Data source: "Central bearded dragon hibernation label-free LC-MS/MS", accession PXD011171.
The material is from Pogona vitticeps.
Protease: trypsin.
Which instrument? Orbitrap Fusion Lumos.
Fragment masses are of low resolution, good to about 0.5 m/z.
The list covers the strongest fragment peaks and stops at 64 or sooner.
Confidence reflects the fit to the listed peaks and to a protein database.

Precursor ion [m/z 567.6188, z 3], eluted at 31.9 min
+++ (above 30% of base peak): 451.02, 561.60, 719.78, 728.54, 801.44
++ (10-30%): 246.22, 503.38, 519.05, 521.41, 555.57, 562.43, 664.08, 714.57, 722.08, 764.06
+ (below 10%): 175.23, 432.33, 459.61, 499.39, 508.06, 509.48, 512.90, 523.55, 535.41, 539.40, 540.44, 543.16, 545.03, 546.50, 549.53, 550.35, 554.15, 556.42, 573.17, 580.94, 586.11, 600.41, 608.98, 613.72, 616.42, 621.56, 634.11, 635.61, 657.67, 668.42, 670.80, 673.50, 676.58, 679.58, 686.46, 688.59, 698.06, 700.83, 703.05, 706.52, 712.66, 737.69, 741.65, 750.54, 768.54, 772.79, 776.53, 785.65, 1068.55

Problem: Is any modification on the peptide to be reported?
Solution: No, nothing to report.

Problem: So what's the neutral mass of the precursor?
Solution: 1699.835 Da = 3 × (m/z − 1.00728).

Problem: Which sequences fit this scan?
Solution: NSAARREDNALAGEAR
Certainty: 0.99

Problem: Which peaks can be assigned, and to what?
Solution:
* 175.23 = y1
* 246.22 = y2
* 432.33 = y4
* 503.38 = y5
* 616.42 = y6
* 801.44 = y8
* 523.55 = y10++
* 679.58 = y12++
* 750.54 = y14++
* 451.02 = b8++
* 508.06 = b9++
* 635.61 = b12++
* 664.08 = b13++
* 728.54 = b14++
* 764.06 = b15++
* 741.65 = y14-H2O++
* 768.54 = b7-NH3
* 719.78 = b14-H2O++ or b14-NH3++
* 785.65 = b7 or y15-NH3++
* 561.60 = precursor-H2O+++

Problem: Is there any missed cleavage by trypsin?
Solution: Count: 2. Location: after R5 and R6.

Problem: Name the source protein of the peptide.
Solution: Nestin (NES, A0A6J0U1R6), residues 893 to 908.